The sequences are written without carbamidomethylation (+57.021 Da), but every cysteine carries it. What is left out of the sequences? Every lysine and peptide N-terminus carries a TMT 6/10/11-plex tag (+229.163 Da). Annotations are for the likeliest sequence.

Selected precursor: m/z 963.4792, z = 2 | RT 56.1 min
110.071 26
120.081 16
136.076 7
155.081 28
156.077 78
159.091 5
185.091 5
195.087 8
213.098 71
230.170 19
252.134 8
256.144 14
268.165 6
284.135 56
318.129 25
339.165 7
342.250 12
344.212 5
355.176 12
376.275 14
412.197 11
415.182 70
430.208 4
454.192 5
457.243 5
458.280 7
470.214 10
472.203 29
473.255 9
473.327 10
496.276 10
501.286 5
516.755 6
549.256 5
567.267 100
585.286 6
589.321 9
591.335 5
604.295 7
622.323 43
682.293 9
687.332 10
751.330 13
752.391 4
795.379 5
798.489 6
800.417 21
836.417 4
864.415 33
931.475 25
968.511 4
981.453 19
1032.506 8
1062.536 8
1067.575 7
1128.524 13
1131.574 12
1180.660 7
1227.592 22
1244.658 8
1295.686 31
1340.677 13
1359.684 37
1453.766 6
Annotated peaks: 110.071 is immonium H, 156.077 is y1, 159.091 is immonium W, 195.087 is y2-H2O, 213.098 is y2, 230.170 is tag ion, 268.165 is PAV internal, 284.135 is y3, 344.212 is b1, 355.176 is PWA internal, 412.197 is PWAG internal, 470.214 is y4, 473.255 is b2, 496.276 is PAVLD internal, 567.267 is y5, 604.295 is b3, 682.293 is y6, 687.332 is b4-CH4SO, 751.330 is b4, 795.379 is y7, 800.417 is b5-CH4SO, 836.417 is a5, 864.415 is b5, 931.475 is precursor-CH4SO^2+, 968.511 is b7-CH4SO, 1032.506 is b7, 1062.536 is y10, 1067.575 is b8-CH4SO, 1131.574 is b8, 1180.660 is b9-CH4SO, 1244.658 is b9, 1295.686 is b10-CH4SO, 1359.684 is b10
Likeliest peptide: NEMM[Oxidation]LPAVLDPWAGH [98%]
Modifications: oxidation on M4
Molecular formula: C83[13C]4H133N20[15N]O24S2
Mass error: +3.1 ppm
Intensity explained: 61%
Bond coverage: 13 of 14
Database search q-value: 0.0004
Neutral mass: 1924.944 Da
Specificity: one end was not made by the enzyme
Stretches of unproven order: P6-A7

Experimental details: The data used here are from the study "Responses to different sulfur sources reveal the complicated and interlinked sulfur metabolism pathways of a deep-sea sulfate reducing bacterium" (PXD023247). The origin of the sample is Oceanidesulfovibrio marinus. Conditions of this sample: run type: fraction series; strain: CS1; material: cells. Digestion protease: trypsin. Measured on Q Exactive Plus (HCD).